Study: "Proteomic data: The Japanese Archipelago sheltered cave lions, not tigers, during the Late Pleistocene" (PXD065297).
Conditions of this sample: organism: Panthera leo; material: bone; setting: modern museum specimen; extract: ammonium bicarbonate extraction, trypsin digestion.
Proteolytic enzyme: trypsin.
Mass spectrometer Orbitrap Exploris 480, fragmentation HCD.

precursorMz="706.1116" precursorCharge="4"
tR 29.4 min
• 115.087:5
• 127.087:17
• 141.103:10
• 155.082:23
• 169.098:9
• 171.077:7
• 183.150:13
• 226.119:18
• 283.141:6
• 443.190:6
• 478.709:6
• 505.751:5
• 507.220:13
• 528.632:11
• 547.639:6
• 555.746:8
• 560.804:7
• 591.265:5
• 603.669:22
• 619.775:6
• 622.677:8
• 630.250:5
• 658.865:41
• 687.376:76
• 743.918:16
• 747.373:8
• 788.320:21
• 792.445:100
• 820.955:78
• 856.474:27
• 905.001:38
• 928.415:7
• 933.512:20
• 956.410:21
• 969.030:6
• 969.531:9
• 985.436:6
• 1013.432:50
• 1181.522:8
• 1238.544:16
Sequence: N(+0.98)GDRGETGPAGPAGPIGPVGARGPAGPQGPR
Reliability: 0.85
PTMs: deamidation on N1 | Mass error: +5.6 ppm | Intensity explained: 95% | Bonds covered: 12 of 30 | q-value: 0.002 | Precursor neutral mass: 2820.417 Da | Order taken from the database: N1-E6, T7-G8, P18-V19, G20-R31
Peak labels: 792.445 y17++, 820.955 y18++, 687.376 y15++, 1013.432 b11+, 658.865 y14++, 905.001 y20++, 856.474 y19++, 155.082 internal-GP, 603.669 y20+++, 788.320 b8+, 956.410 b10+, 933.512 y21++, 226.119 internal-PQ, 127.087 internal-GP-CO, 743.918 y16++, 1238.544 b14+, 507.220 b11++, 528.632 y17+++, 141.103 internal-PA-CO, 169.098 internal-PA, 969.531 y22++ iso1, 1181.522 b13+, 622.677 y21+++, 555.746 b12++, 928.415 a10+, 560.804 y12++, 969.030 y22++, 443.190 b9++, 985.436 a11+, 478.709 b10++, 283.141 internal-GPQ, 547.639 y18+++, 619.775 b14++, 591.265 b13++, 630.250 b6+